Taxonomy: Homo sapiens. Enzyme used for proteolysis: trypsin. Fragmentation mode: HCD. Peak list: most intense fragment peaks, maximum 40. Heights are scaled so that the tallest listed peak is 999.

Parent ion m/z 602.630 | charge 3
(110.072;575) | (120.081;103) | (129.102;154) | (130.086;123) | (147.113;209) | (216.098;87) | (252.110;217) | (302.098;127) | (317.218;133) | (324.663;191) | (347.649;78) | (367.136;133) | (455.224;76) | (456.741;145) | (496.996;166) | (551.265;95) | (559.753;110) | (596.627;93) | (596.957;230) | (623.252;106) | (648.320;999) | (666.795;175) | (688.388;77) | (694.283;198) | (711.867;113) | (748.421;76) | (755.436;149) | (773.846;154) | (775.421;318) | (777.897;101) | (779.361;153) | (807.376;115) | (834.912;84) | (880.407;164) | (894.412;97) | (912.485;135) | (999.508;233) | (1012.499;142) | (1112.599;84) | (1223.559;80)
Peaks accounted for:
  147.113 y(1) +K
  317.218 y(3) +GL
  688.388 y(6) +IEE
  775.421 y(7) +S
  912.485 y(8) +H
  456.741 y(8)^2
  999.508 y(9) +S
  1112.599 y(10) +L
  777.897 y(14)^2
  834.912 y(15)^2 +N
  252.110 b(2) +HN
  367.136 b(3) +N[+0.9840]
  623.252 b(5) +QQ
  694.283 b(6) +A
  347.649 b(6)^2
  807.376 b(7) +L
  894.412 b(8) +S
  559.753 b(10)^2 +HS
  773.846 b(14)^2
  129.102 y(1)-H2O
  130.086 y(1)-NH3
  711.867 y(13)-NH3^2
  596.627 precursor-H2O^3
  596.957 precursor-NH3^3
  110.072 imm(H)
Peptide matches:
1) HNN[+0.9840]QQALSHSIEEGLK, 0.90
Mods: deamidation on N3
Monoisotopic mass: 1804.8704 Da
Cleavages seen: 12 of 15
Protein's organism: Homo sapiens
Residues whose order the peaks leave open: I11-E13